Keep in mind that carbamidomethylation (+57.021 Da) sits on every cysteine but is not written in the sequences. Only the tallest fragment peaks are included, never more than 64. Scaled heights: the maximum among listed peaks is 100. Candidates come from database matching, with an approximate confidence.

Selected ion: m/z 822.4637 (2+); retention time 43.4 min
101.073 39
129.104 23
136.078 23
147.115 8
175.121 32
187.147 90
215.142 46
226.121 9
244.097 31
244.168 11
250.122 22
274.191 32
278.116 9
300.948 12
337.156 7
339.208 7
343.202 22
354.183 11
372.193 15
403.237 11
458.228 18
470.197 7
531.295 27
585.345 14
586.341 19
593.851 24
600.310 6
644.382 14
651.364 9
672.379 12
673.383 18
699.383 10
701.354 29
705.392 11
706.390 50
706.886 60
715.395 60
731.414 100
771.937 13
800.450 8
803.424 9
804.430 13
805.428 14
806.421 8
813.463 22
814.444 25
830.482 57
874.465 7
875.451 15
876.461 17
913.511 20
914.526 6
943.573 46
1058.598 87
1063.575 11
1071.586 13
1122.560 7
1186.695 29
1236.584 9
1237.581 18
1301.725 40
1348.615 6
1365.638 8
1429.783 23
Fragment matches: 731.41 (y6), 187.15 (a2), 1058.60 (y9), 715.40 (y12^2), 706.89 (y12-NH3^2), 830.48 (y7), 706.39 (y12-H2O^2), 943.57 (y8), 215.14 (b2), 1301.73 (y11), 101.07 (imm Q), 274.19 (y2), 175.12 (y1), 244.10 (internal QD), 701.35 (b6), 1186.70 (y10), 531.30 (y4), 814.44 (b7), 593.85 (y10^2), 1429.78 (y12), 813.46 (parent-H2O^2), 343.20 (b3), 913.51 (b8), 458.23 (b4), 372.19 (internal QDK), 644.38 (y5), 771.94 (y13^2), 403.24 (y3), 651.36 (y11^2)
Ranked matches:
#1 TIQDKDLVSIQEVR (prob. 0.99)
PTMs: none; Chemical formula: C70H122N20O25; Theoretical neutral mass: 1642.8890 Da; Backbone bonds with an ion: 13 of 13; Taxon: Carnobacterium maltaromaticum

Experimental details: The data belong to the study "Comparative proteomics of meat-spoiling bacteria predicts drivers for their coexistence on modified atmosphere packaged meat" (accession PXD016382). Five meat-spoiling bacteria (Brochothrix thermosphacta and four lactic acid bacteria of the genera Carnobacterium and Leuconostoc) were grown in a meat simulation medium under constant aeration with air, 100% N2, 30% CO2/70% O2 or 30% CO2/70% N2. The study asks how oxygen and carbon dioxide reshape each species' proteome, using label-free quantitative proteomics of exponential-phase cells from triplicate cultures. Conditions of this sample: material: bacterial cells; medium: meat simulation medium; time: exponential growth phase. The proteins were cleaved with trypsin. Note that the data were acquired on Q Exactive HF-X with HCD fragmentation.